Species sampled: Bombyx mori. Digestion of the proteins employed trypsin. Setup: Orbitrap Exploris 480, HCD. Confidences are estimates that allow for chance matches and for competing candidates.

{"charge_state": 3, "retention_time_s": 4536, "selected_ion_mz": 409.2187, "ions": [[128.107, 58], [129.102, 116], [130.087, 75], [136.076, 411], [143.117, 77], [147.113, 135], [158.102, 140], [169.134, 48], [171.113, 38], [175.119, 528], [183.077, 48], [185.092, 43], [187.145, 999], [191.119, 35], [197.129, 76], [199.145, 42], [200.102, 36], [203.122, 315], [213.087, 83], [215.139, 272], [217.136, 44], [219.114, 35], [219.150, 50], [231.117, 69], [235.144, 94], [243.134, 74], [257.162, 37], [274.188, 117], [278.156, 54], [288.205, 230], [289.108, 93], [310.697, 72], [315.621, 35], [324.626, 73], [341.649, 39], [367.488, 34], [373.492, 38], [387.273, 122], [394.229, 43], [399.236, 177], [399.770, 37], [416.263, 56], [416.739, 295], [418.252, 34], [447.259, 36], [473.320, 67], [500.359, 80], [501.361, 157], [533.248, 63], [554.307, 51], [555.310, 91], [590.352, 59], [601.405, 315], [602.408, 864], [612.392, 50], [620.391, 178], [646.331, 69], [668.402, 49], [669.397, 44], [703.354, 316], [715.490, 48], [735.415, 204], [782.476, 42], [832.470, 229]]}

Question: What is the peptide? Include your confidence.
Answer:
1. MVYPDFK[Carbamidomethyl]LR	0.90

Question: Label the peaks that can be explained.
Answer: y1 175.12, y2 288.21, y3 473.32, y4 620.39, y4^2+ 310.70, y5 735.42, y6 832.47, y6^2+ 416.74, b2 231.12, a2 203.12, Imm-Y 136.08

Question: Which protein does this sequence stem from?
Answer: Myosin heavy chain, muscle (A0A8R2LWZ0), residues 720 to 728; the same sequence is also encoded elsewhere (other genes: 27).

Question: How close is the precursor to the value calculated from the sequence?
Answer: The mass error is +1.4 ppm, as the calculated m/z is 409.2181.